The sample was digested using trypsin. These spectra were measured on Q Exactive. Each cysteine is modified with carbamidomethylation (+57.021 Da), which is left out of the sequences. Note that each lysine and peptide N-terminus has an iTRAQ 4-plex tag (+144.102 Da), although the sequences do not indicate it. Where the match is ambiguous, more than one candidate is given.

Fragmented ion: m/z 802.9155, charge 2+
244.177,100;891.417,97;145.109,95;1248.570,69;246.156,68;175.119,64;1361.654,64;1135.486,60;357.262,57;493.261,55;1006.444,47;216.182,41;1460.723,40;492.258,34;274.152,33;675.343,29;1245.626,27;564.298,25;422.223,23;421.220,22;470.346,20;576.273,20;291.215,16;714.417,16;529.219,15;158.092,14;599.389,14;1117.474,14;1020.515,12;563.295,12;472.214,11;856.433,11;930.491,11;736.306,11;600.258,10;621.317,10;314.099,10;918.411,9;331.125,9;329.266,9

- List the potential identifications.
  VILEDSEVSNEAR
Reliability: 0.99

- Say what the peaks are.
  - whole tag, 145.109
- y(1)-17, 158.092
- y(1), 175.119
- a(1), 216.182
- b(1), 244.177
- y(2), 246.156
- a(2), 329.266
- internal SNE, 331.125
- b(2), 357.262
- b(3), 470.346
- y(4)-17, 472.214
- y(5), 576.273
- b(4), 599.389
- y(6), 675.343
- b(5), 714.417
- y(8), 891.417
- b(7), 930.491
- y(9), 1006.444
- y(10)-18, 1117.474
- y(10), 1135.486
- y(11), 1248.570
- y(12), 1361.654

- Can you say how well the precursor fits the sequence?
  The m/z should be 802.9160 in theory, so the error is -0.7 ppm.

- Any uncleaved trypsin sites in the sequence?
  No.

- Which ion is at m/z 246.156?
  The signal at m/z 246.156 corresponds to y(2), namely the last 2 residues (AR), charge 1+.